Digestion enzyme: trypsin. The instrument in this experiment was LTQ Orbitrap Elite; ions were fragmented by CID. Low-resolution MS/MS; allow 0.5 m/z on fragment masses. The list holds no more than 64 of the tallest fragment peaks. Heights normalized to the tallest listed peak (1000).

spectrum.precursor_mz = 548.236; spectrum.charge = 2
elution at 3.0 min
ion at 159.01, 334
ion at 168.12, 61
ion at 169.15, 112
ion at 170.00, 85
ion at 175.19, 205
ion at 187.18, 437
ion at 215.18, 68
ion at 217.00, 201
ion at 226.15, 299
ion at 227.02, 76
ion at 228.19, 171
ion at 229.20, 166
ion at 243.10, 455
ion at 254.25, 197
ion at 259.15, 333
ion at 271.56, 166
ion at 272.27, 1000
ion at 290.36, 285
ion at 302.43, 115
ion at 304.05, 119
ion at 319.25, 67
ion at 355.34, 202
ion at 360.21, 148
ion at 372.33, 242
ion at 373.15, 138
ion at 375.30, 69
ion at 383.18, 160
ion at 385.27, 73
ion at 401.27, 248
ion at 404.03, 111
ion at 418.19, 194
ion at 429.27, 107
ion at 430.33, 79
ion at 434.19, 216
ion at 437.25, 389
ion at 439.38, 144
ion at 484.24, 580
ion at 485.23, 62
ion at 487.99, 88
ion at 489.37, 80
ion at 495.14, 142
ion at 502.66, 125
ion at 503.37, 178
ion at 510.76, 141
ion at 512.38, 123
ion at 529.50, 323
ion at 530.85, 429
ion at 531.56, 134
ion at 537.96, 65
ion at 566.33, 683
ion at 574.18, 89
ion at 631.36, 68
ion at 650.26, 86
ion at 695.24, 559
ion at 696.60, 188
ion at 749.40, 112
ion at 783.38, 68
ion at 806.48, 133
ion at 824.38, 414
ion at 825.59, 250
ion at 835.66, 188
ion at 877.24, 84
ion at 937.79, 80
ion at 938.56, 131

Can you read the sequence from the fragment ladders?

For the precursor at m/z 548.236 in charge state 2+, the neutral mass is 1094.457 Da.

Here is the y series, read from the C-terminus and starting from water plus a proton (19.018):
y1 175.19: +156.17 = R
y2 290.36: +115.17 = D
y3 437.25: +146.89 = maybe F, or M(+15.99)
y4 566.33: +129.08 = E
y5 695.24: +128.91 = E
y6 824.38: +129.14 = E
MH+ exceeds the last y ion by 271.08, corresponding to a mass that would fit C(+71.04) + P, or D + R

The b ladder begins at 1.007 (a proton) and is read from the N-terminus:
b2 159.01: +158.00 = a mass that would fit A + S, or G + T
b3 272.27: +113.26 = L/I
b4 401.27: +129.00 = E
b(n) 806.48: +405.21 = a gap (residues unknown)
Step from the last b ion to MH+ less water: 270.97 = a mass that would fit C(+71.04) + P, or D + R

Putting the steps together: [gap 158.00]LEEE[gap 146.89]DR. This is not a full sequence. I and L are not distinguished.

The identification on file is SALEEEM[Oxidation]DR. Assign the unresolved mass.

158.00: SA, 158.069 by calculation
146.89: M[Oxidation], 147.035 by calculation
Calculated mass 1094.455 Da; observed 1094.457 Da.

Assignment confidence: almost certain, 99%
Matched peaks: b2 (159.01), y1 (175.19), b3-H2O (254.25), b3 (272.27), y2 (290.36), b4-H2O (383.18), b4 (401.27), y3 (437.25), b5-H2O (512.38), y4 (566.33), a6 (631.36), y5 (695.24), b7 (806.48), y6 (824.38)